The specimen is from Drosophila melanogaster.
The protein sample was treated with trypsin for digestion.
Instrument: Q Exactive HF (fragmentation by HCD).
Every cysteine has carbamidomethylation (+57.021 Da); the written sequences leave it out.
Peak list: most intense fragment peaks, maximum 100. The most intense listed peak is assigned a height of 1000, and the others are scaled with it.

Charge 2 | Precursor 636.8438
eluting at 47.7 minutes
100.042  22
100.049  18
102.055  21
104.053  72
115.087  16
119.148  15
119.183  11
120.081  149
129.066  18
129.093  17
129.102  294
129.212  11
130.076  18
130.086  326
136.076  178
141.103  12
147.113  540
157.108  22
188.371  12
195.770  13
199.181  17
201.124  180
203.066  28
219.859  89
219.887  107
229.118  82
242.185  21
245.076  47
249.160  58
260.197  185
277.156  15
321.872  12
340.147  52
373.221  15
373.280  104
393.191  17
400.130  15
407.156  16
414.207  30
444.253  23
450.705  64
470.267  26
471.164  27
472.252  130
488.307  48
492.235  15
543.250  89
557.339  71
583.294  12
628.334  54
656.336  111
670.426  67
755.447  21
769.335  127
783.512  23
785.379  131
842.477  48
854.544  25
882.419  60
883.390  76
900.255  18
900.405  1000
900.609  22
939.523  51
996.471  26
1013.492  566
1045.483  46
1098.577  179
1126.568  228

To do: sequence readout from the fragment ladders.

The 2+ precursor at m/z 636.8438 corresponds to a neutral mass of 1271.673 Da.

Here is the y series, read from the C-terminus and starting from water plus a proton (19.018):
y1 147.113: +128.095 = K
y2 260.197: +113.084 = L/I
y3 373.280: +113.083 = L/I
y4 488.307: +115.027 = D
End of the y ladder to MH+: 784.37 = an unread stretch

Reading from the N-terminal end, the b series starts at a proton (1.007):
b? 414.207: +413.200 = an unread stretch
b? 543.250: +129.043 = E
b? 656.336: +113.086 = L/I
b? 785.379: +129.043 = E
b? 900.405: +115.026 = D
b? 1013.492: +113.087 = L/I
b? 1126.568: +113.076 = L/I
From the end of the b ladder to the whole peptide (MH+, less water): 128.10 = K

That gives {413.200}ELEDLLK; these steps do not settle the rest. L stands for leucine or isoleucine, which have the same mass.

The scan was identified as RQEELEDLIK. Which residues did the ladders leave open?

- RQE: calculated 413.202, observed 413.200
The whole peptide comes to 1271.672 Da, against 1271.673 measured.

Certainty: 0.99
Matched peaks:
| m/z | ion |
|---|---|
| 900.405 | b7 |
| 1013.492 | b8 |
| 147.113 | y1 |
| 130.086 | y1-NH3 |
| 129.102 | y1-H2O |
| 1126.568 | b9 |
| 260.197 | y2 |
| 201.124 | DL-CO internal |
| 1098.577 | y9-H2O |
| 785.379 | b6 |
| 656.336 | b5 |
| 373.280 | y3 |
| 543.250 | b4 |
| 229.118 | DL internal |
| 450.705 | b7²⁺ |
| 628.334 | prec-NH3²⁺ |
| 488.307 | y4 |
| 245.076 | ED internal |
| 414.207 | b3 |
| 996.471 | b8-NH3 |
| 102.055 | imm E |
| 242.185 | y2-H2O |
| 393.191 | b6²⁺ |